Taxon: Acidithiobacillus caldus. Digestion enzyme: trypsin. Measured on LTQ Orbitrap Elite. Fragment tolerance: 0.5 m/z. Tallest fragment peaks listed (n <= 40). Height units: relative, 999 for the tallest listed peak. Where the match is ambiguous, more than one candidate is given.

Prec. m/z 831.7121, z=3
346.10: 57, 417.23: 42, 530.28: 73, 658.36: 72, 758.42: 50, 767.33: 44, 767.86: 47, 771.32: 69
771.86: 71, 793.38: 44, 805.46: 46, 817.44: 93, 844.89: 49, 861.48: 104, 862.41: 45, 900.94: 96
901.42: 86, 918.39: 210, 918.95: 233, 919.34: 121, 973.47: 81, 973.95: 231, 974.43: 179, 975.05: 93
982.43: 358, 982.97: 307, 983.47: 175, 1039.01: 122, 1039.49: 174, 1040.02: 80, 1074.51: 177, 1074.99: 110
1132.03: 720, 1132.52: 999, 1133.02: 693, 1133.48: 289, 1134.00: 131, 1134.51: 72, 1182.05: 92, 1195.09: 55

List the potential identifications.
- MVDALQFFEEHGEVCPAQWEK (0.99)

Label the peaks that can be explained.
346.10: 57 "b3", 417.23: 42 "b4", 530.28: 73 "b5", 658.36: 72 "b6", 758.42: 50 "y6", 767.33: 44 "b13++", 767.86: 47 "?", 771.32: 69 "y13++"
771.86: 71 "?", 793.38: 44 "?", 805.46: 46 "b7", 817.44: 93 "?", 844.89: 49 "y14++", 861.48: 104 "y7", 862.41: 45 "y7 isotope", 900.94: 96 "?"
901.42: 86 "?", 918.39: 210 "y15++", 918.95: 233 "?", 919.34: 121 "?", 973.47: 81 "y16-H2O++", 973.95: 231 "?", 974.43: 179 "?", 975.05: 93 "?"
982.43: 358 "y16++", 982.97: 307 "?", 983.47: 175 "?", 1039.01: 122 "y17++", 1039.49: 174 "?", 1040.02: 80 "?", 1074.51: 177 "y18++", 1074.99: 110 "?"
1132.03: 720 "y19++", 1132.52: 999 "?", 1133.02: 693 "?", 1133.48: 289 "?", 1134.00: 131 "?", 1134.51: 72 "?", 1182.05: 92 "?", 1195.09: 55 "?"

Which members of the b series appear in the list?
b3, b4, b5, b6, b7 and b13.

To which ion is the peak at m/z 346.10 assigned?
The m/z 346.10 peak is b3, meaning the first 3 residues (MVD), charge 1+.

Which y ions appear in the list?
y6, y7, y13, y14, y15, y16, y17, y18 and y19.